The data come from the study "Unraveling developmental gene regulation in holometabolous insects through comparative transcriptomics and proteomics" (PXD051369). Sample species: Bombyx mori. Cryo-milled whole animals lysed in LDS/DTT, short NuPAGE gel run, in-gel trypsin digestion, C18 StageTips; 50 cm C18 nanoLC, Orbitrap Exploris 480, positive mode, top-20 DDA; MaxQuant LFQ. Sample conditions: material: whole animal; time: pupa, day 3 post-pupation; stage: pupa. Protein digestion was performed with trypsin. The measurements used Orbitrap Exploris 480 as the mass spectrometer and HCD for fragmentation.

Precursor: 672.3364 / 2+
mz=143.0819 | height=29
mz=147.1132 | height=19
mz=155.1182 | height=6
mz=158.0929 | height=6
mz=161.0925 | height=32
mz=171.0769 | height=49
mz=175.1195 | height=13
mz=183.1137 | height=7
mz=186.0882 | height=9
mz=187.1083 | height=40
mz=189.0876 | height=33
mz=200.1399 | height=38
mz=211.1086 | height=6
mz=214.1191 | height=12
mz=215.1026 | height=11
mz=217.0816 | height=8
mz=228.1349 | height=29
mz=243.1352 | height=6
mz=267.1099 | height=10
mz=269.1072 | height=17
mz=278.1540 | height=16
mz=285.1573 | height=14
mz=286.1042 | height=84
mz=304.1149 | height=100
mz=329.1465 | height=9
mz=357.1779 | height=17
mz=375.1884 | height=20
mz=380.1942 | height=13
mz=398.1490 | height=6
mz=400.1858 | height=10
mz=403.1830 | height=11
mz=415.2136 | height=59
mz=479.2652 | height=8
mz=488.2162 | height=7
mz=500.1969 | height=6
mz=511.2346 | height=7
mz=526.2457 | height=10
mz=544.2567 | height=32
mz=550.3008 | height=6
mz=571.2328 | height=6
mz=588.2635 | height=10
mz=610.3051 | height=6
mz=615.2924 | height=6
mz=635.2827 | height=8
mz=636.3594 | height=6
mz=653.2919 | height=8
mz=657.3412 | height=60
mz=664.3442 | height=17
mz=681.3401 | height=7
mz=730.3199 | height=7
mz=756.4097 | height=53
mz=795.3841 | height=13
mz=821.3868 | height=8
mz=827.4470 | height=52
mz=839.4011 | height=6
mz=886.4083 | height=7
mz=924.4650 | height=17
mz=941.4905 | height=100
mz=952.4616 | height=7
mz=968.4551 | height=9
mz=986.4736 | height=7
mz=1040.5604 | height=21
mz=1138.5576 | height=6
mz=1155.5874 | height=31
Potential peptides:
1. STDVNAVLEHMK (confident, 99%)
Modifications: none | Calculated mass: 1342.6551 Da | Mass error: +2.3 ppm | Backbone bonds with an ion: 10 of 11 | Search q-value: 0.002 | Species: Bombyx mori
Peak labels: 147.1132 y1 +K; 278.1540 y2 +M; 415.2136 y3 +H; 544.2567 y4 +E; 657.3412 y5 +L; 756.4097 y6 +V; 827.4470 y7 +A; 941.4905 y8 +N; 1040.5604 y9 +V; 1155.5874 y10 +D; 189.0876 b2 +ST; 304.1149 b3 +D; 403.1830 b4 +V; 588.2635 b6 +NA; 526.2457 y4-H2O; 924.4650 y8-NH3; 1138.5576 y10-NH3; 171.0769 b2-H2O; 286.1042 b3-H2O; 500.1969 b5-NH3; 571.2328 b6-NH3; 161.0925 a2; 375.1884 a4; 158.0929 internal NA-CO; 186.0882 internal NA; 187.1083 internal DV-CO; 214.1191 internal VN; 215.1026 internal DV; 217.0816 internal TD; 243.1352 internal LE; 267.1099 internal EH; 269.1072 internal HM; 285.1573 internal VNA; 329.1465 internal DVN; 380.1942 internal LEH; 398.1490 internal EHM; 400.1858 internal DVNA; 479.2652 internal VLEH; 511.2346 internal LEHM